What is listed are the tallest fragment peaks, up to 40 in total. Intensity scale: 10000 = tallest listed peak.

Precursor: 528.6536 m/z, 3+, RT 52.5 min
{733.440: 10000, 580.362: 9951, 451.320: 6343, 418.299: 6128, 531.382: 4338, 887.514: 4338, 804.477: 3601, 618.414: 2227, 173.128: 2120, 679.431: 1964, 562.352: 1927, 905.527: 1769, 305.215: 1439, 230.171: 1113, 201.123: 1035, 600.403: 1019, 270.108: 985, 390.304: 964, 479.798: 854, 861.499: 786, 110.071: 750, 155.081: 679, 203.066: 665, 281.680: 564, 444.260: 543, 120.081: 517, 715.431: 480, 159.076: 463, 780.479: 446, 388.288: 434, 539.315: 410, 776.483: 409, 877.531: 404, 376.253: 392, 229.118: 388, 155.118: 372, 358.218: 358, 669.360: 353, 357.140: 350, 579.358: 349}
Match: [TMTpro]-LLSDATVEK[TMTpro] (almost certain)
PTMs: a TMTpro tag on the N-terminus and a TMTpro tag on K9 | Formula: C58[13C]14H124N12[15N]4O22 | Calculated mass: 1582.9427 Da | Precursor mass error: -2.4 ppm | Share of listed intensity explained: 87% | Cleavages seen: 8 of 8 | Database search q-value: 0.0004 | Species: Homo sapiens | Order not shown by the fragments: none
What each peak is: 451.32 is y1; 580.36 is y2; 679.43 is y3; 780.48 is y4; 418.30 is b1; 531.38 is b2; 618.41 is b3; 733.44 is b4; 804.48 is b5; 905.53 is b6; 562.35 is y2-H2O; 281.68 is y2-H2O 2+; 600.40 is b3-H2O; 715.43 is b4-H2O; 887.51 is b6-H2O; 390.30 is a1; 776.48 is a5; 877.53 is a6; 173.13 is internal LS-CO; 201.12 is internal LS; 203.07 is internal SD; 229.12 is internal VE; 305.22 is cleaved tag

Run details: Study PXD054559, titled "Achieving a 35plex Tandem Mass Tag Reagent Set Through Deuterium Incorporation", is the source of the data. Organism of origin: Homo sapiens. Recorded for this sample: material: cells. Digest: trypsin. These are HCD spectra.